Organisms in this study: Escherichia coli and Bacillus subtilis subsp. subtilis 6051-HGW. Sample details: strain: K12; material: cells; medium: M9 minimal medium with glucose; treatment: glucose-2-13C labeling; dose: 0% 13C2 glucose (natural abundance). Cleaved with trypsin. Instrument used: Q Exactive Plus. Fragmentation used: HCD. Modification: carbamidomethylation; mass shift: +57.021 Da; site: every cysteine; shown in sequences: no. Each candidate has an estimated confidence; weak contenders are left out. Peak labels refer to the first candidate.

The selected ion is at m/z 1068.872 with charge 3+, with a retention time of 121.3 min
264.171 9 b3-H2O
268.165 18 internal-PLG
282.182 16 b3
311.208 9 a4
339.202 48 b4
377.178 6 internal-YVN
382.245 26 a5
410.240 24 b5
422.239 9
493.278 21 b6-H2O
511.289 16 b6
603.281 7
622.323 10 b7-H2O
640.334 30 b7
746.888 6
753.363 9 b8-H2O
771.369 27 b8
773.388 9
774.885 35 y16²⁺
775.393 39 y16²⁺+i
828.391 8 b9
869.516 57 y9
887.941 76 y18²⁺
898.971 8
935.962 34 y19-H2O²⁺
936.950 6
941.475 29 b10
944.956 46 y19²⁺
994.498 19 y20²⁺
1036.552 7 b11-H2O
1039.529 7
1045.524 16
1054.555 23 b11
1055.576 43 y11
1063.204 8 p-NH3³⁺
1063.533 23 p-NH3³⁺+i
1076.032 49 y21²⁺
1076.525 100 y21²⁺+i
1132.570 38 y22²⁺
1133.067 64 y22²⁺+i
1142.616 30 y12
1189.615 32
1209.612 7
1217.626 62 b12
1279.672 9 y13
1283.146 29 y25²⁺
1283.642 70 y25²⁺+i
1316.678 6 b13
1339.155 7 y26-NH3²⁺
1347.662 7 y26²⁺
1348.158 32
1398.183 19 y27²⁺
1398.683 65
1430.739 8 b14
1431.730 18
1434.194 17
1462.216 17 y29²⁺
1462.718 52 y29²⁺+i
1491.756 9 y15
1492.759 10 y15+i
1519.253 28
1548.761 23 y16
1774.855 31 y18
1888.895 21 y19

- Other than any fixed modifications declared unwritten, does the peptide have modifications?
  No modification to report.

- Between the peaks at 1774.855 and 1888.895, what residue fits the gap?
  Delta = 114.040; match: asparagine (N) (residue mass 114.043).

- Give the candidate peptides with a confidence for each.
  {"APLGATEMGLIYVNPEGPDHSGEPLSAAAAIR": 0.99}